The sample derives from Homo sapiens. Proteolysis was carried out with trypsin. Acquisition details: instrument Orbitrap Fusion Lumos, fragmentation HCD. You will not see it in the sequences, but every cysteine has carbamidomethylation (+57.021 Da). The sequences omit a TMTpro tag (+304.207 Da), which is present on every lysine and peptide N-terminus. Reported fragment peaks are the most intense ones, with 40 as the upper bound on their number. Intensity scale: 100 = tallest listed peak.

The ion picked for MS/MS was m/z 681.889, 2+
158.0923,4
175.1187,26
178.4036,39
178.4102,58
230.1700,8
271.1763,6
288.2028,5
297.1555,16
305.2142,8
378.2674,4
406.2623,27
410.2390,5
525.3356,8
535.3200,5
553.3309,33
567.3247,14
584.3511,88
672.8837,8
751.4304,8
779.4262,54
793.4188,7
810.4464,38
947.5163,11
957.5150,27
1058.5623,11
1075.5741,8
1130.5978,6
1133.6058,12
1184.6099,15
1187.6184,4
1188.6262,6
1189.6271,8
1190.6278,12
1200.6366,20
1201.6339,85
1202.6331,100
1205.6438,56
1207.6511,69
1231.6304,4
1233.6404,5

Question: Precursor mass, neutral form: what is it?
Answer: The neutral mass is 1361.763 Da, from (m/z − 1.00728) × 2.

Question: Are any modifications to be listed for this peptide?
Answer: The answer is no.

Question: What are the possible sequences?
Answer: TFPEPAQLR
Probability: 0.99

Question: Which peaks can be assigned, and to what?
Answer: y1 175.1187; y2 288.2028; y5 584.3511; y7 810.4464; y8 957.5150; b1 406.2623; b2 553.3309; b4 779.4262; b6 947.5163; b7 1075.5741; y1-17 158.0923; y2-17 271.1763; y5-17 567.3247; y7-17 793.4188; b2-18 535.3200; a1 378.2674; a2 525.3356; a4 751.4304; precursor-18^2 672.8837; internal PAQ 297.1555; internal PAQL 410.2390; intact tag 305.2142